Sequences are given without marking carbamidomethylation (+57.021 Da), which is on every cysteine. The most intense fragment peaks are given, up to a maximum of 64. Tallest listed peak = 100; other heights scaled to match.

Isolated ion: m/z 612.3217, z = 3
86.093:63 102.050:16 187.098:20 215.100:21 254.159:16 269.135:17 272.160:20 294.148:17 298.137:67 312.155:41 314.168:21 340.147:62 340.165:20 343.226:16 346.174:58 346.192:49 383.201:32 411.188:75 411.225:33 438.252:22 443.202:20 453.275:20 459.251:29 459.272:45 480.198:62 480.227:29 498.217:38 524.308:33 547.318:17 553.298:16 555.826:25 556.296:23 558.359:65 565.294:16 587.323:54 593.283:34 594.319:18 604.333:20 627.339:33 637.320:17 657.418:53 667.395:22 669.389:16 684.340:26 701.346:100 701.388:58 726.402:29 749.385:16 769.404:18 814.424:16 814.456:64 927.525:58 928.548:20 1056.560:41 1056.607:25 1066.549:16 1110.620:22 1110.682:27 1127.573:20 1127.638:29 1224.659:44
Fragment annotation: 459.272 [y4]; 587.323 [y5 +Q]; 814.456 [y7 +IN]; 927.525 [y8 +L]; 1056.560 [y9 +E]; 1127.638 [y10 +A]; 1224.659 [y11 +P]; 669.389 [y12^2+ +L]; 340.147 [b3 +(pyro)-QDL]; 411.188 [b4 +A]; 498.217 [b5 +S]; 684.340 [y6-NH3]; 604.333 [y11-NH3^2+]; 593.283 [b6-H2O]; 312.155 [a3]; 272.160 [internal-LAS]; 298.137 [internal-PAE]; 314.168 [internal-AEL]; 411.225 [internal-LPAE]; 524.308 [internal-PAELI]
Candidate: (pyro)-QDLASLPAELINQIGNR (confidence 0.99)
PTMs: cyclisation to pyroglutamate on the N-terminus
Matched intensity: 41%
Backbone bonds with an ion: 10 of 16
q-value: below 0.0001
Protein: Nucleus accumbens-associated protein 1 (NACC1, Q96RE7)
Location: 338-354
Neutral mass: 1833.943 Da

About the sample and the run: Derived from Homo sapiens. Shotgun proteome profiling of a human induced pluripotent stem cell line using a long monolithic silica C18 column without prefractionation. Replicate injections were measured to build a protein database; no experimental comparison is designed. Sample conditions: material: induced pluripotent stem cells; strain: 32R1-P32. Cleaved with trypsin. The instrument was TripleTOF 5600.